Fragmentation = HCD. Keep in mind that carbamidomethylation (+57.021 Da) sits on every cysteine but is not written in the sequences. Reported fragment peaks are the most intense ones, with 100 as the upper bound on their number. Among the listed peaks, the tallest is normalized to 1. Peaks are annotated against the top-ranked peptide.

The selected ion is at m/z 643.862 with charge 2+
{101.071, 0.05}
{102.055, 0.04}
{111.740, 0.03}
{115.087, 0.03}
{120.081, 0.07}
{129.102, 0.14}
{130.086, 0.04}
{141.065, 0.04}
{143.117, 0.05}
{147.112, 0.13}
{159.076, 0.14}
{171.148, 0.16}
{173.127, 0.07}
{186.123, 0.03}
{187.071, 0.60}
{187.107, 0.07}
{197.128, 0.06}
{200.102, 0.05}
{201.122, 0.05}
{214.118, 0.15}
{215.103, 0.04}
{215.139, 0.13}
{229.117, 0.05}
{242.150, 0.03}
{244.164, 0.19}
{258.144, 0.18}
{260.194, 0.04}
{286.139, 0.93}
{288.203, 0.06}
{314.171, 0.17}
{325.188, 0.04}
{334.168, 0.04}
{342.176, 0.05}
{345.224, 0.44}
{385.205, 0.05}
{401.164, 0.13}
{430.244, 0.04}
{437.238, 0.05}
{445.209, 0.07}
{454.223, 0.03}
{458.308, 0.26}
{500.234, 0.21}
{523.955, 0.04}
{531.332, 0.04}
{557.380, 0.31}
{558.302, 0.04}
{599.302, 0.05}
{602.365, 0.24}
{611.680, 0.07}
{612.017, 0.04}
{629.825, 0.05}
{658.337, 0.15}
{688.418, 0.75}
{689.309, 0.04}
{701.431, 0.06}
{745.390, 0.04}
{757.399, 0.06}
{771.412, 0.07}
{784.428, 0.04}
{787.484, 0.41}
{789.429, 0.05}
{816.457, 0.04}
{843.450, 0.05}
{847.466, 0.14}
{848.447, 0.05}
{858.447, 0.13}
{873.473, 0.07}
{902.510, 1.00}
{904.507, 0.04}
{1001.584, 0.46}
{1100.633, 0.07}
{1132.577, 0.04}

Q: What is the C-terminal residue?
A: L/I (leucine or isoleucine).

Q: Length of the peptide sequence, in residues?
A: The peptide has 12 residues.

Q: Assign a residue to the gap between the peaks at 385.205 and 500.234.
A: The separation is 115.029, consistent with aspartate (D) at residue mass 115.027.

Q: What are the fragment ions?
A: [(288.203, "y2 +RL"), (345.224, "y3 +G"), (458.308, "y4 +I"), (557.380, "y5 +V"), (688.418, "y6 +M"), (787.484, "y7 +V"), (902.510, "y8 +D"), (1001.584, "y9 +V"), (187.071, "b2 +GE"), (286.139, "b3 +V"), (385.205, "b4 +V"), (500.234, "b5 +D"), (599.302, "b6 +V"), (159.076, "a2"), (258.144, "a3"), (187.107, "internal VD-28"), (201.122, "internal EV-28"), (215.103, "internal VD"), (229.117, "internal EV"), (314.171, "internal VVD"), (445.209, "internal VDVM"), (102.055, "Imm-E")]

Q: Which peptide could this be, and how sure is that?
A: GEVVDVMVIGRL
Probability correct: 0.99

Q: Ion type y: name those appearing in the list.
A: y2, y3, y4, y5, y6, y7, y8 and y9.